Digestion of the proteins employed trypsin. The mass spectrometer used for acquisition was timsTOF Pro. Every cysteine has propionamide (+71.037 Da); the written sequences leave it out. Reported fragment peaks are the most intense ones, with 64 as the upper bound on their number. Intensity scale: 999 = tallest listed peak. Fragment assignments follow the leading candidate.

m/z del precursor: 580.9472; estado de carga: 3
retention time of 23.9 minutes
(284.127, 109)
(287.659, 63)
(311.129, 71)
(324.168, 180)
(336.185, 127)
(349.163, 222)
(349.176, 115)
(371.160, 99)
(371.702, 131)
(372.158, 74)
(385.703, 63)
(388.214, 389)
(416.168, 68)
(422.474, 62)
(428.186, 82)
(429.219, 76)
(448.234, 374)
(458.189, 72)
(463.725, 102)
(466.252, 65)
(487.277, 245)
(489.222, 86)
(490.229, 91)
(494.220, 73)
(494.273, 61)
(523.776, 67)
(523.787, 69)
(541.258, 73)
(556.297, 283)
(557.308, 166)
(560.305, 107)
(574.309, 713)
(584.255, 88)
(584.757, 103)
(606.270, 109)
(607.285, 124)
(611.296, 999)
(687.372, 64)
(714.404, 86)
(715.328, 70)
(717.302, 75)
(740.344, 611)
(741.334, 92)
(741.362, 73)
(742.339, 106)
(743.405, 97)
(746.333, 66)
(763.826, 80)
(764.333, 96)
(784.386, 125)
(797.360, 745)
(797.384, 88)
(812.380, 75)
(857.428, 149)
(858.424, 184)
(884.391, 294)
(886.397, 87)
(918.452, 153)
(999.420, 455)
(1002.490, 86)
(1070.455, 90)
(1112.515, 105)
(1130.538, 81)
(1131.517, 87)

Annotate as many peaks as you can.
287.66 b5²⁺; 324.17 internal-HVS; 336.19 b6²⁺; 349.16 y2; 371.70 b7²⁺; 388.21 b3; 429.22 b8²⁺; 448.23 y3; 463.73 b9-H2O²⁺; 487.28 b4; 556.30 b5-H2O; 574.31 b5; 584.26 y10²⁺; 584.76 y10²⁺ 13C; 611.30 y4; 740.34 y5; 797.36 y6; 857.43 b8; 884.39 y7; 999.42 y8; 1070.46 y9; 1112.52 b11-H2O; 1130.54 b11

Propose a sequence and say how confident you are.
LHHVSPADSGEYVCR [firm]